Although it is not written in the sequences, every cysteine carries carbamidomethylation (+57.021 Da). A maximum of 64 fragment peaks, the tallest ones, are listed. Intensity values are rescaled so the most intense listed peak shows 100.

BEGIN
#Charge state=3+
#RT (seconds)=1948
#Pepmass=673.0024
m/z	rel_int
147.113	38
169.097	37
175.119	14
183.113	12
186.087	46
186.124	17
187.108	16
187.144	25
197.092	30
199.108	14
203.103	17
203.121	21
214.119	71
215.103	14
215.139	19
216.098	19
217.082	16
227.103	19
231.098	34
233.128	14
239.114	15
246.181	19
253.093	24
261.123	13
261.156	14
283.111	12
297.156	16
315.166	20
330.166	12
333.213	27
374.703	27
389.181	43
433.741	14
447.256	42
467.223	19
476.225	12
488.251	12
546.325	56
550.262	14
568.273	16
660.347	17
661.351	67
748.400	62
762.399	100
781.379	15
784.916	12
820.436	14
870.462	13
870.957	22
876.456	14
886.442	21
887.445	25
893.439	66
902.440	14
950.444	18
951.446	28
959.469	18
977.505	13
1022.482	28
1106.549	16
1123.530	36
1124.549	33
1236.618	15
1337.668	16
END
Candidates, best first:
1. VNTIDHTLTEMTDVNSVK (secure)
Modified residues: none; Molecular formula: C84H141N23O32S; Theoretical neutral mass: 2015.9834 Da; Mass error: +1.0 ppm; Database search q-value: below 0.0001; From protein: Methyl-accepting chemotaxis protein (VSAL_I1636, B6EMD7); Protein's organism: Aliivibrio salmonicida; Order not shown by the fragments: I4-H6
Fragment ions:
| m/z | ion |
|---|---|
| 147.113 | y1 |
| 169.097 | SV-H2O internal |
| 186.124 | a2 |
| 187.108 | SV internal |
| 187.144 | TI-CO internal |
| 197.092 | b2-NH3 |
| 203.103 | TE-CO internal |
| 214.119 | b2 |
| 215.103 | DV internal |
| 215.139 | TI internal |
| 216.098 | NT internal |
| 217.082 | TD internal |
| 231.098 | TE internal |
| 239.114 | HT internal |
| 246.181 | y2 |
| 253.093 | DH internal |
| 297.156 | b3-H2O |
| 315.166 | b3 |
| 330.166 | TID internal |
| 333.213 | y3 |
| 447.256 | y4 |
| 467.223 | TIDH internal |
| 546.325 | y5 |
| 661.351 | y6 |
| 762.399 | y7 |
| 781.379 | b7 |
| 876.456 | b8-H2O |
| 893.439 | y8 |
| 902.440 | y16 2+ |
| 959.469 | y17 2+ |
| 977.505 | b9-H2O |
| 1022.482 | y9 |
| 1106.549 | b10-H2O |
| 1123.530 | y10 |
| 1124.549 | b10 |
| 1236.618 | y11 |
| 1337.668 | y12 |

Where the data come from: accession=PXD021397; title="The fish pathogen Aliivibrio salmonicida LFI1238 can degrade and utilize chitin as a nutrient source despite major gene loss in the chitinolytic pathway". The sample originates from Aliivibrio salmonicida LFI1238. Proteolytic enzyme: trypsin. Precursors were fragmented using HCD; instrument: Q Exactive.